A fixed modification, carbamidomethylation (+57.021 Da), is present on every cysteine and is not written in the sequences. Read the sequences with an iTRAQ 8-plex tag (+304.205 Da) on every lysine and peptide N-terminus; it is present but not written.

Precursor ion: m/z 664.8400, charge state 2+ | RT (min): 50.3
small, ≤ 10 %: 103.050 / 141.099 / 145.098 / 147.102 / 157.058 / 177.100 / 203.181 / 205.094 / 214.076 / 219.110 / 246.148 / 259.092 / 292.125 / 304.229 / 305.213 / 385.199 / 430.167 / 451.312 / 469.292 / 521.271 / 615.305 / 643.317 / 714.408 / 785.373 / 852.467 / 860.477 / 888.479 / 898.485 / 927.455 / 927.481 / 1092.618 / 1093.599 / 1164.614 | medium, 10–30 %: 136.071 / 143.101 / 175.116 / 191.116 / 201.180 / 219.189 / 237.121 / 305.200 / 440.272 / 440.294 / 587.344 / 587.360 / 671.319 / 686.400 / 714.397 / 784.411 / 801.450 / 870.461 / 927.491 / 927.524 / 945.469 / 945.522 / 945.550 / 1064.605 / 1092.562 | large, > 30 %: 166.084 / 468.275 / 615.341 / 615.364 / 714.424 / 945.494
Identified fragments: 166.084 (y1 +F), 237.121 (y2 +A), 468.275 (b1 +Y), 615.341 (b2 +F), 714.408 (b3 +V), 801.450 (b4 +S), 888.479 (b5 +S), 945.494 (b6 +G), 1092.562 (b7 +F), 219.110 (y2-18), 870.461 (b5-18), 927.491 (b6-18), 587.344 (a2), 860.477 (a5), 177.100 (internal GF-28), 205.094 (internal GF), 292.125 (internal SGF), 305.213 (tag ion)
Proposed sequence: YFVSSGFAF
Confidence: 0.99
Modified residues: only the fixed ones | Calculated mass: 1327.6755 Da | Precursor error: -7.6 ppm | Intensity explained: 46% | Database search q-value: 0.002

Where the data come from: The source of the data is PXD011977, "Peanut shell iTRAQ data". The sample is from Arachis hypogaea. Recorded for this sample: run type: fraction series; material: shell; extract: high-pH reversed-phase peptide fraction; itraq channels: mixed treatment conditions. Enzyme: trypsin. The measurements were made on TripleTOF 5600.